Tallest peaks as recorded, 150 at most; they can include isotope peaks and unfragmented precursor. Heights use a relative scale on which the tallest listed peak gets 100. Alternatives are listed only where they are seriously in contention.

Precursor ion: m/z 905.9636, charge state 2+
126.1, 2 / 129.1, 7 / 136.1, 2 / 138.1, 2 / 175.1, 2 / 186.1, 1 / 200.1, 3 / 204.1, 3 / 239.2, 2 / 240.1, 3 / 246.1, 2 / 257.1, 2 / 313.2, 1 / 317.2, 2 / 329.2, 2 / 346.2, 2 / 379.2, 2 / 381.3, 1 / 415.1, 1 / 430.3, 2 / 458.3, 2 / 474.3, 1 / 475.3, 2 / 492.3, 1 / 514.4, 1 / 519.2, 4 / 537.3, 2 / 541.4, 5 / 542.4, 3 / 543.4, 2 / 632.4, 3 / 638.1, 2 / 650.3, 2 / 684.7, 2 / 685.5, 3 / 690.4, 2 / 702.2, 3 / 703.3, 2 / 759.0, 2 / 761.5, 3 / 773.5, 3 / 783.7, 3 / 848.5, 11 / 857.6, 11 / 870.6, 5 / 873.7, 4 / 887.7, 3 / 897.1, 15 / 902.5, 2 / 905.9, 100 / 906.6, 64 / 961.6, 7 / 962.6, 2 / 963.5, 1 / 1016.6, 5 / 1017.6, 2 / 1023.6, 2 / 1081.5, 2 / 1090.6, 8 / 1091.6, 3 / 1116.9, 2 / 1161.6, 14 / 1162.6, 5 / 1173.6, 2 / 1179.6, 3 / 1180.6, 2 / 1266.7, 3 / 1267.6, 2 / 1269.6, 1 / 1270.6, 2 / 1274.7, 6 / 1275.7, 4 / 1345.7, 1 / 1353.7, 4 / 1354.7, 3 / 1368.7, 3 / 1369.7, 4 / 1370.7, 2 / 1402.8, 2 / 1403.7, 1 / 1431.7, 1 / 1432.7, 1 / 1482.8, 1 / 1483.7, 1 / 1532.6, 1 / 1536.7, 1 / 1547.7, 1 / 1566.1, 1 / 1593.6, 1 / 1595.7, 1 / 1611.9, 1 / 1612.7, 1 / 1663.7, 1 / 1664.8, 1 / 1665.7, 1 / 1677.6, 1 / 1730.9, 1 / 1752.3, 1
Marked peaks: 346.2: y3; 475.3: y4; 690.4: y6; 761.5: y7; 848.5: y8; 961.6: y9; 1090.6: y10; 1161.6: y11; 1274.7: y12; 638.1: y12^2+; 1345.7: y13; 1402.8: y14; 702.2: y14^2+; 783.7: y15^2+; 246.1: b3; 537.3: b6; 650.3: b7; 1536.7: b16; 1664.8: b17; 129.1: y1-H2O; 257.1: y2-H2O; 329.2: y3-NH3; 458.3: y4-NH3; 519.2: b6-H2O; 632.4: b7-H2O; 381.3: a4; 897.1: parent-H2O^2+; 136.1: Y immonium; 962.6: y9 isotope; 1091.6: y10 isotope; 1162.6: y11 isotope; 1275.7: y12 isotope; 1403.7: y14 isotope; 1665.7: b17 isotope
Call: TGSYGALAEISASKEAQK, almost certain
Molecular formula: C77H127N21O29; Bonds covered: 14 of 17; Neutral mass: 1809.913 Da

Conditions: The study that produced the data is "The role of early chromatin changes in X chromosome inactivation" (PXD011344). The biological source of the sample is Mus musculus. Conditions of this sample: strain: TX1072 female embryonic stem cell line or derived clone; material: embryonic stem cell nuclear extract; extract: anti-FLAG immunoprecipitation, on-bead digest. The peptides result from digestion with trypsin. Spectra were acquired by HCD fragmentation; the instrument was Orbitrap Fusion. Fragments were measured at unit resolution, so match them within 0.5 m/z.